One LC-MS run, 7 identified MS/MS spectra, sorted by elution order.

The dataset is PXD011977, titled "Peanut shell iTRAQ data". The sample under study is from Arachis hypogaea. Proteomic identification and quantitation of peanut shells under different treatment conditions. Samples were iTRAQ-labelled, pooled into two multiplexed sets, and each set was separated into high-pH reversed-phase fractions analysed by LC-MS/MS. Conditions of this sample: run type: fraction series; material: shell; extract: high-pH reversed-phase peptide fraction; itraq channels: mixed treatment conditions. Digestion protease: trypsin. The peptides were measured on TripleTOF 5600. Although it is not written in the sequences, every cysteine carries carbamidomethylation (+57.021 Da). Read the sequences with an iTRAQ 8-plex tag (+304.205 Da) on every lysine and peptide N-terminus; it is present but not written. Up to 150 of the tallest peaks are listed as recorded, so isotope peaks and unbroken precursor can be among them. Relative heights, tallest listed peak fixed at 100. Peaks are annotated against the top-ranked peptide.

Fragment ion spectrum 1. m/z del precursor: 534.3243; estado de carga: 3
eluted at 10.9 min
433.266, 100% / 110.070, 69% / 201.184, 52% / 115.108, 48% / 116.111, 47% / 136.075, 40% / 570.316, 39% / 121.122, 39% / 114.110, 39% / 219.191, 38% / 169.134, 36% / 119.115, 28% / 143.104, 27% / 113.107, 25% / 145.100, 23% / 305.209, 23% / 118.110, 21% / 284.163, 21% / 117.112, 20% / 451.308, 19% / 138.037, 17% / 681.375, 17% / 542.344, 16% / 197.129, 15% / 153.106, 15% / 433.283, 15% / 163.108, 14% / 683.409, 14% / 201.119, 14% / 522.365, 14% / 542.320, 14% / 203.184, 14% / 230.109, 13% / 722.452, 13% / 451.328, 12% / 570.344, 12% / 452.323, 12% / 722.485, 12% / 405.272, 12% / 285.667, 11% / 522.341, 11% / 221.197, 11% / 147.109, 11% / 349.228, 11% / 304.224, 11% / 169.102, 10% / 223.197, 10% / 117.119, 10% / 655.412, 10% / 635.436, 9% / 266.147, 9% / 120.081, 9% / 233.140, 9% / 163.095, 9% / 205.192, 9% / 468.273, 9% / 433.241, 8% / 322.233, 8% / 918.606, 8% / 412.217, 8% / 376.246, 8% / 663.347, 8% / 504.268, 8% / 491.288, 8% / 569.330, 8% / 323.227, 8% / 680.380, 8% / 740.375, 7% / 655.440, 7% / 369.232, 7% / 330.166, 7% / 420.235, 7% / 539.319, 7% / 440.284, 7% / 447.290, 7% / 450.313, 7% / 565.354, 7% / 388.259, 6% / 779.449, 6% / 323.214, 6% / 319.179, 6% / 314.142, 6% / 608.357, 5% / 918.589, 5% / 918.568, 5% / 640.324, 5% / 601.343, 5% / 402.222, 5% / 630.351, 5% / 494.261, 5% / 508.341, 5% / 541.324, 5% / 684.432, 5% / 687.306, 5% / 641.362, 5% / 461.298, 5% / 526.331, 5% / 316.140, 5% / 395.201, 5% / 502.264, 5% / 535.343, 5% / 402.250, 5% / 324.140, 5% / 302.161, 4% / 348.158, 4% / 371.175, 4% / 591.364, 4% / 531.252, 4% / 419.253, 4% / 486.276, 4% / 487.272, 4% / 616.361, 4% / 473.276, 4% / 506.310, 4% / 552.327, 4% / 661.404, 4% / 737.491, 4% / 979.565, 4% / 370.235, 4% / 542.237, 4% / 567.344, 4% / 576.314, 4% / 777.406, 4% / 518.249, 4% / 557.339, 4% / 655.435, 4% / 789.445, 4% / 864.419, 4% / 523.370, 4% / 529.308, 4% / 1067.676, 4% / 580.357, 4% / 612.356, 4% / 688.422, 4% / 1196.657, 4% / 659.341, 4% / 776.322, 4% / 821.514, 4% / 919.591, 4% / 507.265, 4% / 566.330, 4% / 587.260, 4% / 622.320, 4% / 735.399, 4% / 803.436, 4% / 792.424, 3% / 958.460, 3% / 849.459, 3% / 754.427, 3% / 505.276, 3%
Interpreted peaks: 451.308 (y1), 635.436 (y3), 918.589 (y6), 433.266 (b1), 285.667 (b2++), 683.409 (b3), 405.272 (a1), 655.412 (a3), 110.070 (Imm-H), 305.209 (intact tag), 113.107 (reporter), 114.110 (reporter), 115.108 (reporter), 116.111 (reporter), 117.112 (reporter), 117.119 (reporter), 118.110 (reporter), 119.115 (reporter), 121.122 (reporter), 919.591 (y6 iso1)
Top hit: QHIPVSLAK (98%)
Precursor neutral mass: 1599.951 Da; Residues whose order the peaks leave open: P4-S6, L7-A8

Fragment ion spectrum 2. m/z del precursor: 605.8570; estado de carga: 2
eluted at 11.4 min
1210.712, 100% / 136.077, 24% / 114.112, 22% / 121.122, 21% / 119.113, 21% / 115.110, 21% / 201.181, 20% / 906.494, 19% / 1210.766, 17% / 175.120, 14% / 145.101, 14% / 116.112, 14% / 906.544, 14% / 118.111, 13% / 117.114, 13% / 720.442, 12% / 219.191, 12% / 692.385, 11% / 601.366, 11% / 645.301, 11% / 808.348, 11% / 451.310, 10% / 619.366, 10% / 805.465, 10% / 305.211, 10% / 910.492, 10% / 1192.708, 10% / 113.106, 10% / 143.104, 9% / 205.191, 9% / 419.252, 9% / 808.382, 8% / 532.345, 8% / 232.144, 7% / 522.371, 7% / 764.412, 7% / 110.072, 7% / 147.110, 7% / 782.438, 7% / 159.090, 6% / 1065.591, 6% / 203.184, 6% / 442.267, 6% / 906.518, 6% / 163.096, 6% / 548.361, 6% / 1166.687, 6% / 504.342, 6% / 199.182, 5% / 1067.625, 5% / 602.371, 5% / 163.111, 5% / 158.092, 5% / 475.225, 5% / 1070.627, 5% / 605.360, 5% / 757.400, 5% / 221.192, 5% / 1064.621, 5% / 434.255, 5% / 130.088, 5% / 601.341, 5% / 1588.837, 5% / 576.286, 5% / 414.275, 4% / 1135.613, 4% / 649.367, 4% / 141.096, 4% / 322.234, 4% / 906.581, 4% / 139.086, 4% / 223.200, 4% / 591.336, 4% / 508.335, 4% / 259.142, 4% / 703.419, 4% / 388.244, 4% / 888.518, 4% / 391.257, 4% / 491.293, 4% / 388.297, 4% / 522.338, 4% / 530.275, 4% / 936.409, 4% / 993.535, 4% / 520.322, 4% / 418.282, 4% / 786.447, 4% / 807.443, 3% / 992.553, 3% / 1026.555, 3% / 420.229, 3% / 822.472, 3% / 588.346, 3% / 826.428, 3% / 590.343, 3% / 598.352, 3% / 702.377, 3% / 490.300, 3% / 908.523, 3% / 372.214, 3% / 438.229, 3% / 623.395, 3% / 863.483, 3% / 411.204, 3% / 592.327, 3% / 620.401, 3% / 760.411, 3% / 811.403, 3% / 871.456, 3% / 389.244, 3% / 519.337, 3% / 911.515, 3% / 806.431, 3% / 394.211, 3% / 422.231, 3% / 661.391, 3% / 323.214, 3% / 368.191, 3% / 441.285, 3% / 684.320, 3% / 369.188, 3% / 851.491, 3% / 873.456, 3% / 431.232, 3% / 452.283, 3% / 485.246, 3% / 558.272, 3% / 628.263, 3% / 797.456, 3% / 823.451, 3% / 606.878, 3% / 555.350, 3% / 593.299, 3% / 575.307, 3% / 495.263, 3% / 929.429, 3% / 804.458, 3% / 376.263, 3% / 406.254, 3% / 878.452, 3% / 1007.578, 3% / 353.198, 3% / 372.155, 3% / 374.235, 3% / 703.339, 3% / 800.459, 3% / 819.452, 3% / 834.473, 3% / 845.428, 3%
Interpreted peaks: 175.120 (y1), 490.300 (y4), 591.336 (y5), 692.385 (y6), 805.465 (y7), 406.254 (b1), 519.337 (b2), 620.401 (b3), 822.472 (b5), 158.092 (y1-NH3), 259.142 (y2-NH3), 372.214 (y3-NH3), 703.419 (b4-H2O), 804.458 (b5-H2O), 1210.712 (precursor), 305.211 (intact tag), 113.106 (reporter), 114.112 (reporter), 115.110 (reporter), 116.112 (reporter), 117.114 (reporter), 118.111 (reporter), 119.113 (reporter), 121.122 (reporter)
Top hit: TLTTTLTR (90%)
Precursor neutral mass: 1209.699 Da; Residues whose order the peaks leave open: L6-T7

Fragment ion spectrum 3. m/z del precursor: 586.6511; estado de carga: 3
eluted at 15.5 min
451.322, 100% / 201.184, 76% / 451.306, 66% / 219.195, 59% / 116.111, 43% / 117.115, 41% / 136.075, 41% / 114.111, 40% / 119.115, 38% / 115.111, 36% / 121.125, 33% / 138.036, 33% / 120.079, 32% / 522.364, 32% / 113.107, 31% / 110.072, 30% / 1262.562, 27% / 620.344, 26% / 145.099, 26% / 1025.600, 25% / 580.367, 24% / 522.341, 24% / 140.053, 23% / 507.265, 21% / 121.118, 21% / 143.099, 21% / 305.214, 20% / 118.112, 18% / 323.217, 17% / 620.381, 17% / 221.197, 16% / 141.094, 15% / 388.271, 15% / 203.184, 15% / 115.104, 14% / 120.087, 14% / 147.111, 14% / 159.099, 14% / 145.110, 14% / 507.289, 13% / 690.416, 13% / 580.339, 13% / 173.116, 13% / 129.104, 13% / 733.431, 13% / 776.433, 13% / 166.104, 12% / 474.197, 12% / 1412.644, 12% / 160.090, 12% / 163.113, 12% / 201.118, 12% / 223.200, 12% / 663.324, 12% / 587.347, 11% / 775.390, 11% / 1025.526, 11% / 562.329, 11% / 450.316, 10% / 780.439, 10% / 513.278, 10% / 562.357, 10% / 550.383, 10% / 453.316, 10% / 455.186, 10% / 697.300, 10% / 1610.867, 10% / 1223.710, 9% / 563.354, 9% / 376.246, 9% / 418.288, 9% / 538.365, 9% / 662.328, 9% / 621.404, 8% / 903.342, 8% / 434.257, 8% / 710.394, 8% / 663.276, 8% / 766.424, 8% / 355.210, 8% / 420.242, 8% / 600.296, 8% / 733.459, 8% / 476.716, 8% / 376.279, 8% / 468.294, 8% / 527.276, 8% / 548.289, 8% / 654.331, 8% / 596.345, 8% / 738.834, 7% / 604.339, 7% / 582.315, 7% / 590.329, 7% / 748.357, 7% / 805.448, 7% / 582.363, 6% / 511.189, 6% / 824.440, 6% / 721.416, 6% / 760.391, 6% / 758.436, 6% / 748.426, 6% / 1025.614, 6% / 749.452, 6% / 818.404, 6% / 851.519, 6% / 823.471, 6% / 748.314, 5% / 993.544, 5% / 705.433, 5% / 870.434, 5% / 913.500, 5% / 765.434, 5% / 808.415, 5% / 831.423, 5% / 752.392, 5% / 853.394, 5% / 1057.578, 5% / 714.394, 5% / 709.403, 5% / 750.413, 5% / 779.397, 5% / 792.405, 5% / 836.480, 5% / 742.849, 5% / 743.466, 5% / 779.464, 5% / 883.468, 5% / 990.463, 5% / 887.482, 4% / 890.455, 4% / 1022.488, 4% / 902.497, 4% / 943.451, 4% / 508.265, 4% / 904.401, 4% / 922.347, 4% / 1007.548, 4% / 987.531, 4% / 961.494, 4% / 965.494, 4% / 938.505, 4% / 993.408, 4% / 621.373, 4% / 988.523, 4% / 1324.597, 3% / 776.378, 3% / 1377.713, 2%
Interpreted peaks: 451.322 (y1), 550.383 (y2), 823.471 (y5), 938.505 (y6), 1025.526 (y7), 513.278 (y7++), 507.265 (b2), 620.344 (b3), 733.431 (b4), 805.448 (y5-H2O), 705.433 (a4), 113.107 (reporter), 114.111 (reporter), 115.104 (reporter), 115.111 (reporter), 116.111 (reporter), 117.115 (reporter), 118.112 (reporter), 119.115 (reporter), 121.118 (reporter), 508.265 (b2 iso1)
Top hit: SDLISDGDTVK (90%)
Precursor neutral mass: 1756.931 Da; Residues whose order the peaks leave open: S1-D2, G7-T9

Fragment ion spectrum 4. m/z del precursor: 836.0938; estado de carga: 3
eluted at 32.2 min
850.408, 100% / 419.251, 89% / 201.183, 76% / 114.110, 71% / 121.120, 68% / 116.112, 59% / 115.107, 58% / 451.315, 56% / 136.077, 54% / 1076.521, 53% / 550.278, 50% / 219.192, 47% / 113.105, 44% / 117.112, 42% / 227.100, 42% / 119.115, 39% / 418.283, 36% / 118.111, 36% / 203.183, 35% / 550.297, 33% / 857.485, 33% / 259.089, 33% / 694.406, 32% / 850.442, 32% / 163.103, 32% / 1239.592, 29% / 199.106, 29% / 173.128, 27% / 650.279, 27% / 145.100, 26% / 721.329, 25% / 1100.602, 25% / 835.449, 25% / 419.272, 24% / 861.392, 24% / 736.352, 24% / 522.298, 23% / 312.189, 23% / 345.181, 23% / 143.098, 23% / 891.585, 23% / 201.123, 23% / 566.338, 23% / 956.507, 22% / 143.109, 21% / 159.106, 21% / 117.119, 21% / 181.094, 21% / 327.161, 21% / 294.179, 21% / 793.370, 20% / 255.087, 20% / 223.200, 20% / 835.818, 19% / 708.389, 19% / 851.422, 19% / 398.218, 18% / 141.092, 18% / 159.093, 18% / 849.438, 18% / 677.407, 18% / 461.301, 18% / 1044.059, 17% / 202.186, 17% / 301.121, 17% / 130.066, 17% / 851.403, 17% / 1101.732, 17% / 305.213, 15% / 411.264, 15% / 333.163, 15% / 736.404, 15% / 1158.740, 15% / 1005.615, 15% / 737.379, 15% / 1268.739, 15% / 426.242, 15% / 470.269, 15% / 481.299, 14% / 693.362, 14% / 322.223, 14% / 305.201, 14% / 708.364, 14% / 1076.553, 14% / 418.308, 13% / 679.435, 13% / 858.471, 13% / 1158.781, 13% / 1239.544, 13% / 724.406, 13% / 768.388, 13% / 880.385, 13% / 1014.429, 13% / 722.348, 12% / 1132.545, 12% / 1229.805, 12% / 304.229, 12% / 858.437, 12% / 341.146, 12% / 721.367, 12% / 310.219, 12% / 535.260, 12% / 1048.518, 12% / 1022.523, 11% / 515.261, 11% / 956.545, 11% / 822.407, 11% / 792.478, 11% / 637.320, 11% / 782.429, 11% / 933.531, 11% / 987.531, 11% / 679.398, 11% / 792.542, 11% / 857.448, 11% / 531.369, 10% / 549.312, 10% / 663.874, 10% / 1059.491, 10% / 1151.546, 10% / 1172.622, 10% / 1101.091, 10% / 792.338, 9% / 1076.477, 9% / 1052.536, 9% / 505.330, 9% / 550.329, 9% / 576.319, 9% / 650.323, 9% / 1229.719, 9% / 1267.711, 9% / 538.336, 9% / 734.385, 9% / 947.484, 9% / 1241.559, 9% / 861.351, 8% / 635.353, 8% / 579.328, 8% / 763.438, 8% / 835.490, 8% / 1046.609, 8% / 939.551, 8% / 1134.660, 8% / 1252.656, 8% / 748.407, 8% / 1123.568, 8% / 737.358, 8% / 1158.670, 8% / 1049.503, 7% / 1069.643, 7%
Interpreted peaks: 694.406 (y3), 857.485 (y4), 956.545 (y5), 1069.643 (y6), 1267.711 (y8), 419.251 (b1), 550.297 (b2), 850.408 (b4), 947.484 (b5), 1076.521 (b6), 1239.592 (b7), 1059.491 (b6-NH3), 522.298 (a2), 708.389 (a3), 1048.518 (a6), 341.146 (internal NPE), 411.264 (internal PTLV), 136.077 (Imm-Y), 159.093 (Imm-W), 305.213 (intact tag), 113.105 (reporter), 114.110 (reporter), 115.107 (reporter), 116.112 (reporter), 117.112 (reporter), 117.119 (reporter), 118.111 (reporter), 119.115 (reporter), 121.120 (reporter)
Top hit: NMWNPEYPTLVYKQD (98%)
Precursor neutral mass: 2505.260 Da; Residues whose order the peaks leave open: W3-N4, P8-T9, K13-D15

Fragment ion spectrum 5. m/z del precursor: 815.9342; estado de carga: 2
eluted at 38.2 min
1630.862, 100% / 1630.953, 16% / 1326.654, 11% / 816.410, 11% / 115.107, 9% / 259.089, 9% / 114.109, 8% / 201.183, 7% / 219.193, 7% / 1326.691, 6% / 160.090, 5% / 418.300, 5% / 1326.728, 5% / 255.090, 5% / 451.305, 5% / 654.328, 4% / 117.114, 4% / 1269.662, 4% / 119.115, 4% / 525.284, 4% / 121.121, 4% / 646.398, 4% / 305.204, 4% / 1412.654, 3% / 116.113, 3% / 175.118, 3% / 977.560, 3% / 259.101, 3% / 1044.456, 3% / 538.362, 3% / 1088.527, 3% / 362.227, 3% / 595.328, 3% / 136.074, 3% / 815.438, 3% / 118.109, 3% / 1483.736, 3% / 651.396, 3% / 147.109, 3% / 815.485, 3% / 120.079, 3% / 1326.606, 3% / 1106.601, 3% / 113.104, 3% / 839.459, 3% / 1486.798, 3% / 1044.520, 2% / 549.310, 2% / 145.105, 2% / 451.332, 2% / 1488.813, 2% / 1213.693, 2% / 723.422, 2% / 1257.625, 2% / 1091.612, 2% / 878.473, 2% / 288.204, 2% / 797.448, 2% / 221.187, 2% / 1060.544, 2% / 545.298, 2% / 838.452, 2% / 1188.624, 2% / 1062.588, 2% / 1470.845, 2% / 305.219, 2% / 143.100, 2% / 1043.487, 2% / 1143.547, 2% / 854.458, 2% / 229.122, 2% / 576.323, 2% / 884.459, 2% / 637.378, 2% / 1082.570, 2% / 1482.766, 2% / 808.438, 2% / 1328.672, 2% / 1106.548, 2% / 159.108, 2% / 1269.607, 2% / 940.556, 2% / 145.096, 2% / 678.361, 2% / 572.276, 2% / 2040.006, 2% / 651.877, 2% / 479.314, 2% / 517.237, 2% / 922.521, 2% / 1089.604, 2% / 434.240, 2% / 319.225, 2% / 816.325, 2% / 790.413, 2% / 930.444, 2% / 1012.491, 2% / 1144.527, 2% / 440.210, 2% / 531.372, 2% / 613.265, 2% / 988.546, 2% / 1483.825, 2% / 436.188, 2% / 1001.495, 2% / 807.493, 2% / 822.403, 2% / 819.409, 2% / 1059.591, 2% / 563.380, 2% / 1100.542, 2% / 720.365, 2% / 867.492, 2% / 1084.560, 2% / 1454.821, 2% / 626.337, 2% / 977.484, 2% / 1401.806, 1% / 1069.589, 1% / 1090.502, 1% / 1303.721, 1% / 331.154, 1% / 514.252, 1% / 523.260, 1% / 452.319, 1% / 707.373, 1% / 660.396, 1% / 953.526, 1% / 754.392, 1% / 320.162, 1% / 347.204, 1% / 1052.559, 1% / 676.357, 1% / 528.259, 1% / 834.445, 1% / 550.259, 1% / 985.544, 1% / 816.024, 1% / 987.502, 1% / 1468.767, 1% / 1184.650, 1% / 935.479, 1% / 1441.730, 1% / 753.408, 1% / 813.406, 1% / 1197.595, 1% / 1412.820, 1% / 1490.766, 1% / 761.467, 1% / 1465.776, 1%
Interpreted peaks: 175.118 (y1), 288.204 (y2), 549.310 (y4), 678.361 (y5), 878.473 (y7), 977.560 (y8), 1106.601 (y9), 1269.662 (y10), 362.227 (b1), 654.328 (b3), 753.408 (b4), 854.458 (b5), 953.526 (b6), 1082.570 (b7), 1326.654 (b9-NH3), 626.337 (a3), 136.074 (Imm-Y), 113.104 (reporter), 114.109 (reporter), 115.107 (reporter), 116.113 (reporter), 117.114 (reporter), 118.109 (reporter), 119.115 (reporter), 121.121 (reporter)
Top hit: GYEVTVENFLR (90%)
Precursor neutral mass: 1629.854 Da; Residues whose order the peaks leave open: N8-F9

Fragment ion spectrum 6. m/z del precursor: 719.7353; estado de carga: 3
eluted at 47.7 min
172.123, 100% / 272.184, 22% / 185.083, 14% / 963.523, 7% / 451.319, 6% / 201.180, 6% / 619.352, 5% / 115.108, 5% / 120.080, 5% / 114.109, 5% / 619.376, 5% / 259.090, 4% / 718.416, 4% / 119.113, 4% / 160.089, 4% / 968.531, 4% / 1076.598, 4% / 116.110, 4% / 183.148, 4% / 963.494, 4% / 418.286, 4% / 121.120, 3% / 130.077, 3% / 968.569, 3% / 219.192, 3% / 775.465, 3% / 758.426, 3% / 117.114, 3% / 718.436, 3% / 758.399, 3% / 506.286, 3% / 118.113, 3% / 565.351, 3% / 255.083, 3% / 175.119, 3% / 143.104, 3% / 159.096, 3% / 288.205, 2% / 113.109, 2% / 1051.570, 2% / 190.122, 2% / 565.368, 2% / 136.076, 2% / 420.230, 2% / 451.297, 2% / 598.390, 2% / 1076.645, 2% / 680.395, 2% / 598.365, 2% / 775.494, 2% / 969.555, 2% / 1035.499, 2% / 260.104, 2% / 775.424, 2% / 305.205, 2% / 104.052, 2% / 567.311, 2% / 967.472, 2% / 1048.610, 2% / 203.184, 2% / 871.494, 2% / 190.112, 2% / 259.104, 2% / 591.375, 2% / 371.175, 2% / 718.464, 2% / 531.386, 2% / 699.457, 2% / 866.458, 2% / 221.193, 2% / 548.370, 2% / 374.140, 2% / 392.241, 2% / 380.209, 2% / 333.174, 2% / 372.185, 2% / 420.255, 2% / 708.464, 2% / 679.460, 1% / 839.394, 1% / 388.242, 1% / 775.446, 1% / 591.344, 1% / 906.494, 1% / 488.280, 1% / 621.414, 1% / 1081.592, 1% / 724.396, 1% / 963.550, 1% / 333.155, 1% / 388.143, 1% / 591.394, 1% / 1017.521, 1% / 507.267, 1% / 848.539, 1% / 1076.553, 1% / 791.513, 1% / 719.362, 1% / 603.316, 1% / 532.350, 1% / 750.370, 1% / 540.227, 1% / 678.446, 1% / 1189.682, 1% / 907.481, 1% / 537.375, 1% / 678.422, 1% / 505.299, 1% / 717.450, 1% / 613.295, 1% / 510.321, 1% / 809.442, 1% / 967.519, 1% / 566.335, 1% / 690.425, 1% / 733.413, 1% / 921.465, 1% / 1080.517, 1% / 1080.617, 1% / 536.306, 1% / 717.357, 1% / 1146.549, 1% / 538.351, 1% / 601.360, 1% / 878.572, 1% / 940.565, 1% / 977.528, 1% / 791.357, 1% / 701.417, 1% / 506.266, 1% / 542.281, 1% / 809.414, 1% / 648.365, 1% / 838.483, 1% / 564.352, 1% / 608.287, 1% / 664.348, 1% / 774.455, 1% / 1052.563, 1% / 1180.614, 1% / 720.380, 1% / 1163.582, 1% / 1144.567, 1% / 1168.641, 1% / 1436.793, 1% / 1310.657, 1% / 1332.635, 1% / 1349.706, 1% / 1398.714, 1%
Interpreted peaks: 451.319 (y1), 598.390 (y2), 758.426 (y3), 871.494 (y4), 968.569 (y5), 392.241 (b1), 506.286 (b2), 619.376 (b3), 775.465 (b5), 906.494 (b6), 963.523 (b7), 1076.598 (b8), 1189.682 (b9), 488.280 (b2-H2O), 601.360 (b3-H2O), 701.417 (b4-NH3), 591.375 (a3), 1048.610 (a8), 104.052 (Imm-M), 113.109 (reporter), 114.109 (reporter), 115.108 (reporter), 116.110 (reporter), 117.114 (reporter), 118.113 (reporter), 119.113 (reporter), 121.120 (reporter)
Top hit: SNLVGMGIIPLCFK (90%)
Precursor neutral mass: 2156.184 Da; Residues whose order the peaks leave open: V4-G5

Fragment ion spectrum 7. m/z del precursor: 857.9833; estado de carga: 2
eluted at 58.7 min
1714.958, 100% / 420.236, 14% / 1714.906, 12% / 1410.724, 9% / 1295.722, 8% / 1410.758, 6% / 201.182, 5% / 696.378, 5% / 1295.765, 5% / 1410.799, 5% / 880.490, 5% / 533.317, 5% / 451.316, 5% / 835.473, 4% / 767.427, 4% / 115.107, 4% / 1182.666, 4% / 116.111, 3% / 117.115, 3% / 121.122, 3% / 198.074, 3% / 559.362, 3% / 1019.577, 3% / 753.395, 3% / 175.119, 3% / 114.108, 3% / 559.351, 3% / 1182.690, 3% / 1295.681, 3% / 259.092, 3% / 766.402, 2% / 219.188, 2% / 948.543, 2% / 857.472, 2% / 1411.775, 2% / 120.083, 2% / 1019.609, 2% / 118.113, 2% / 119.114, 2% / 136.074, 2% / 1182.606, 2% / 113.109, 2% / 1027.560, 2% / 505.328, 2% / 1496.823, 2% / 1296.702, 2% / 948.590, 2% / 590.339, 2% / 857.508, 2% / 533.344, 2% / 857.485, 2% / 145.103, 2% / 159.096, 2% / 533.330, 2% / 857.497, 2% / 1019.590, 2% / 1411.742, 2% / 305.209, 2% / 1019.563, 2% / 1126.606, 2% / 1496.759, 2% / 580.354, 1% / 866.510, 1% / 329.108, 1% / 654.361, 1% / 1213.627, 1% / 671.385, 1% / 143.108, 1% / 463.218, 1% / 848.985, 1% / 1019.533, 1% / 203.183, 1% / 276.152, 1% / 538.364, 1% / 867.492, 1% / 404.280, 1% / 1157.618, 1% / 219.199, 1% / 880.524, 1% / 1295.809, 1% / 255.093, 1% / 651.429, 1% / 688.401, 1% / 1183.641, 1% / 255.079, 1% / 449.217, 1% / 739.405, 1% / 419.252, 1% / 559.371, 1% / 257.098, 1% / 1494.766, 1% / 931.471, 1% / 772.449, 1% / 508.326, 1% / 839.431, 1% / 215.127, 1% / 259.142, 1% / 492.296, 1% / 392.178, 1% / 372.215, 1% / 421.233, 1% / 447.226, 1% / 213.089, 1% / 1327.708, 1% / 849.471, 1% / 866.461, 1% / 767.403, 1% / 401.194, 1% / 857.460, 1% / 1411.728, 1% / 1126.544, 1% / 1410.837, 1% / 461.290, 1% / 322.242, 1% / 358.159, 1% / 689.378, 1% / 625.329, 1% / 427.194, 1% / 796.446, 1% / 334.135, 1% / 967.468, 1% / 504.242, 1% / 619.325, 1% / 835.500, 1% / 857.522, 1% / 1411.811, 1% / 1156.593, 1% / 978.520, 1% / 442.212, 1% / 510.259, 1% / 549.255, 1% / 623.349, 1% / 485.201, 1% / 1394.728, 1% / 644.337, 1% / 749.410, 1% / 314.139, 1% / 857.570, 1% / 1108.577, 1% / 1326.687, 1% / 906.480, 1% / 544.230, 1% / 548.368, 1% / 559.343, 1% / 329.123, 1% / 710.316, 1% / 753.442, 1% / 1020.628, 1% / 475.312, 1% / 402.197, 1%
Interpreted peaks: 175.119 (y1), 559.351 (y5), 688.401 (y6), 835.473 (y7), 948.543 (y8), 1019.590 (y9), 1182.666 (y10), 1295.722 (y11), 420.236 (b1), 533.330 (b2), 696.378 (b3), 767.427 (b4), 880.524 (b5), 1027.560 (b6), 1213.627 (b8), 259.142 (y2-NH3), 671.385 (y6-NH3), 749.410 (b4-H2O), 505.328 (a2), 848.985 (precursor-H2O++), 849.471 (precursor-NH3++), 447.226 (internal IFEG), 136.074 (Imm-Y), 113.109 (reporter), 114.108 (reporter), 115.107 (reporter), 116.111 (reporter), 117.115 (reporter), 118.113 (reporter), 119.114 (reporter), 121.122 (reporter)
Top hit: DLYAIFEGLITR (99%)
Precursor neutral mass: 1713.952 Da; Residues whose order the peaks leave open: L9-T11